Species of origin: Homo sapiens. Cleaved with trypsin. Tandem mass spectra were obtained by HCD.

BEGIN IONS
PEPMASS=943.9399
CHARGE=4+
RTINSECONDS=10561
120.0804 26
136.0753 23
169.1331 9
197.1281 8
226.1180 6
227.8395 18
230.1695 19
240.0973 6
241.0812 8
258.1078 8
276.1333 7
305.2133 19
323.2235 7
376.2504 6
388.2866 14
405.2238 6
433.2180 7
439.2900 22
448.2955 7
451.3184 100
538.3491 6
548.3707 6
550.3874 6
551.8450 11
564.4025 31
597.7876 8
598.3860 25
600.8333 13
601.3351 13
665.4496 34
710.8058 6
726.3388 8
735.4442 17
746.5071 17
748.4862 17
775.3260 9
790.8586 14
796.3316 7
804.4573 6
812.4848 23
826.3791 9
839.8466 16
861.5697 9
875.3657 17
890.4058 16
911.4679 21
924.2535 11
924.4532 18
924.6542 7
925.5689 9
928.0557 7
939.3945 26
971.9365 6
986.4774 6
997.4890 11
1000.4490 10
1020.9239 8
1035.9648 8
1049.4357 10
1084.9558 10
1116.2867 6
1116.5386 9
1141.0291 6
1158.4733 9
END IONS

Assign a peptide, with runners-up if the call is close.
(tmtpro)-ERYEDS(ph)QQEEAQYGAM(ox)FQEQLM(ox)TLK(tmtpro) [99%]

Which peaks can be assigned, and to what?
mz,ion
120.0804,imm F
136.0753,imm Y
240.0973,int. QE-H2O
258.1078,int. QE
276.1333,int. FQ
305.2133,cleaved tag
433.2180,b4-NH3++
451.3184,y1+
564.4025,y2+
597.7876,b7-H3PO4++
665.4496,y3+
710.8058,b8++
726.3388,b9-H3PO4++
748.4862,y4-CH4SO+
775.3260,b9++
790.8586,b10-H3PO4++
812.4848,y4+
826.3791,b11-H3PO4++
839.8466,b10++
861.5697,y5-CH4SO+
875.3657,b11++
890.4058,b12-H3PO4++
925.5689,y5+
939.3945,b12++
971.9365,b13-H3PO4++
997.4890,b5+
1000.4490,b14-H3PO4++
1020.9239,b13++
1035.9648,b15-H3PO4++
1049.4357,b14++
1084.9558,b15++
1158.4733,b16++

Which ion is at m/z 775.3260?
mz=775.3260; ion=b9++; description=the first 9 residues (ERYEDSQQE), charge 2+

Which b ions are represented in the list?
b5, b8, b9, b10, b11, b12, b13, b14, b15 and b16.

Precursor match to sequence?
Since the calculated m/z is 943.9396, the error works out to +0.3 ppm.